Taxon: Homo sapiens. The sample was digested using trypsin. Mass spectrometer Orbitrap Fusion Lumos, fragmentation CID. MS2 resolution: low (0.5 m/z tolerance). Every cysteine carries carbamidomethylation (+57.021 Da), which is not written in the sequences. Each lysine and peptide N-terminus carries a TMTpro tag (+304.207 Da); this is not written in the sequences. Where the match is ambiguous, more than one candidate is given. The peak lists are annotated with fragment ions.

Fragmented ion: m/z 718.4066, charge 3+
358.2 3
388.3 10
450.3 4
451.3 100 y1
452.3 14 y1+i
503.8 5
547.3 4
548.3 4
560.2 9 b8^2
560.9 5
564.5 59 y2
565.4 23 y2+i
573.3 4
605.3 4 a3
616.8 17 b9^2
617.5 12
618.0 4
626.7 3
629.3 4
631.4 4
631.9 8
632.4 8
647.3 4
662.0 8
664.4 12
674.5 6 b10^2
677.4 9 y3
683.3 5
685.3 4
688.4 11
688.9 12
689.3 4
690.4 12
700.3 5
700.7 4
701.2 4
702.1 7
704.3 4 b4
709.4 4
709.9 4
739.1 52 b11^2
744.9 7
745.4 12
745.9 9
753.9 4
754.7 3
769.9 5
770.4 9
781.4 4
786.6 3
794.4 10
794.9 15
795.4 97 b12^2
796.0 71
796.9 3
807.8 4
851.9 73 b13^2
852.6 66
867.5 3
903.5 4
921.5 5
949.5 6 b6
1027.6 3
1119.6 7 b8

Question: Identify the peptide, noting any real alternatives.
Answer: AQEANMGLLDEILK (prob. 99%)